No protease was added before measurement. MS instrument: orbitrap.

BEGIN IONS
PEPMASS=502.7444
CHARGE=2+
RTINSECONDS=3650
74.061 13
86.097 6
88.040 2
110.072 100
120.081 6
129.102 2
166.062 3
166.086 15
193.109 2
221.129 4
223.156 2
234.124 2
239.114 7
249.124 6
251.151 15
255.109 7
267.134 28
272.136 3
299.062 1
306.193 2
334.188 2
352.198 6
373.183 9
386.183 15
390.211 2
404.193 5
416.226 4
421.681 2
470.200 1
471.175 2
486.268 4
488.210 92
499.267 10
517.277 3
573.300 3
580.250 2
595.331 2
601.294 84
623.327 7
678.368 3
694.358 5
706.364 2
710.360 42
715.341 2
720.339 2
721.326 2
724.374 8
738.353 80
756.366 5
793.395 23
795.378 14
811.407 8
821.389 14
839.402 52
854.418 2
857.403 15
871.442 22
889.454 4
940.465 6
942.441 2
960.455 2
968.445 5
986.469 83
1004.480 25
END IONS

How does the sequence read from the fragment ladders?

The neutral mass of the precursor (m/z 502.7444, 2+) is 1003.474 Da.

y ladder as read from the C-terminus, with water plus a proton (19.018) as the base:
y1 166.086: +147.068 = F
y2 267.134: +101.048 = T
y3 404.193: +137.059 = H
y4 517.277: +113.084 = L/I
y ion 889.454: +372.177 = possibly W + W
The last y ion falls 115.03 short of MH+, which corresponds to D

From the N-terminus, the b series, with one proton (1.007) as its origin:
b2 272.136: +271.129 = maybe D + R; order not shown
b3 373.183: +101.047 = T
b4 488.210: +115.027 = D
b5 601.294: +113.084 = L/I
b6 738.353: +137.059 = H
b7 839.402: +101.049 = T
Remainder from the last b ion to MH+ minus water: 147.07 = F

The complement of y 889.454 lies 156.10 from b 272.136: R

Assigned peptide DRTDIHTF, theoretical mass 1003.472 Da. The ladders do not distinguish L from I.

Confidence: firm
Fragment assignments: 74.06 = T immonium; 86.10 = L/I immonium; 88.04 = a1+; 110.07 = H immonium; 120.08 = F immonium; 166.09 = y1+; 223.16 = internal IH-CO; 239.11 = internal HT; 249.12 = y2-H2O+; 251.15 = internal IH; 255.11 = b2-NH3+; 267.13 = y2+; 272.14 = b2+; 334.19 = internal IHT-H2O; 352.20 = internal IHT; 373.18 = b3+; 386.18 = y3-H2O+; 404.19 = y3+; 470.20 = b4-H2O+; 486.27 = internal RTDI; 488.21 = b4+; 499.27 = y4-H2O+; 517.28 = y4+; 573.30 = a5+; 601.29 = b5+; 710.36 = a6+; 715.34 = y6-H2O+; 720.34 = b6-H2O+; 721.33 = b6-NH3+; 738.35 = b6+; 811.41 = a7+; 821.39 = b7-H2O+; 839.40 = b7+; 871.44 = y7-H2O+; 889.45 = y7+; 1004.48 = precursor+